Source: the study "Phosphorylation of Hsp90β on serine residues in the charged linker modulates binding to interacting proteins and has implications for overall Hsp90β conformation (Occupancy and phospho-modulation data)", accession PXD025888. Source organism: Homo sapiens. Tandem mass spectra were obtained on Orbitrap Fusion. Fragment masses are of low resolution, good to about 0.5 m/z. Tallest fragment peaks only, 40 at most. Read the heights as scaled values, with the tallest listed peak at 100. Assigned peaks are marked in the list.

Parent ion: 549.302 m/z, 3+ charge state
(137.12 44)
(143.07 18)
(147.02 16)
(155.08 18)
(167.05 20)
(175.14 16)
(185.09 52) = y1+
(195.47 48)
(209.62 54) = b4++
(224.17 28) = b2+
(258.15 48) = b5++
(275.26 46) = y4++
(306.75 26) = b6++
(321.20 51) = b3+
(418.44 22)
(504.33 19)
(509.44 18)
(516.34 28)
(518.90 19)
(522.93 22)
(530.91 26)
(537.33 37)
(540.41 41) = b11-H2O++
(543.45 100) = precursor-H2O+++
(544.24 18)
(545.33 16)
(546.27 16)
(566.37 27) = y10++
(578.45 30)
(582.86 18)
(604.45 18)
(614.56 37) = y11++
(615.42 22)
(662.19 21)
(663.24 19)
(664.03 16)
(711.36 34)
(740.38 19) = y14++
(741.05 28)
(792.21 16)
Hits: {"R(+10)GPPPPPTASEPTR(+10)R(+10)": "confident, 99%"}
Elemental formula: C51[13C]18H114N12[15N]12O21 | Theoretical neutral mass: 1644.8838 Da | Share of listed intensity explained: 45% | Source protein: Transcription elongation regulator 1 (TCERG1, O14776) | Residues whose order the peaks leave open: P7-E11, P12-R14